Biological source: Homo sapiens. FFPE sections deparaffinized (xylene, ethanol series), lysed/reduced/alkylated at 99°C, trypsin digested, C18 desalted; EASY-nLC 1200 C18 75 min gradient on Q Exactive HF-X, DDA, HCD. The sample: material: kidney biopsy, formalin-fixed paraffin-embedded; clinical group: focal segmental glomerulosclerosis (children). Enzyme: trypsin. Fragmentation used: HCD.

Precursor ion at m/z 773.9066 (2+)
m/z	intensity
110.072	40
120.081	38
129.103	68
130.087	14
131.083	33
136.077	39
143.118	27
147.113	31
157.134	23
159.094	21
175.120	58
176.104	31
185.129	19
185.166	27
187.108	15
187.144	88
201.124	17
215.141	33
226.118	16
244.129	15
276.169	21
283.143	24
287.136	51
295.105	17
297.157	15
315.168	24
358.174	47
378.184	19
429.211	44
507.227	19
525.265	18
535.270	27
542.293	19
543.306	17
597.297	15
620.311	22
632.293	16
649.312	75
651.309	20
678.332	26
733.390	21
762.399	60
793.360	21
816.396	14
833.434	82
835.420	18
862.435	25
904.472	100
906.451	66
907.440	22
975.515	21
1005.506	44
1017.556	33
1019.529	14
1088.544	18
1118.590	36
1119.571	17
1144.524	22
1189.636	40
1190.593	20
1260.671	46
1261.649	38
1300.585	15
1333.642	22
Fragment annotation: 175.12 [y1] | 276.17 [y2] | 678.33 [y5] | 793.36 [y6] | 906.45 [y7] | 1005.51 [y8] | 1118.59 [y9] | 1189.64 [y10] | 1260.67 [y11] | 287.14 [b2] | 358.17 [b3] | 429.21 [b4] | 542.29 [b5] | 525.27 [b5-NH3] | 131.08 [a1]
Proposed peptide: (cam)-TQAALVLDC(cam)LETR (0.70)
Measured neutral mass: 1545.799 Da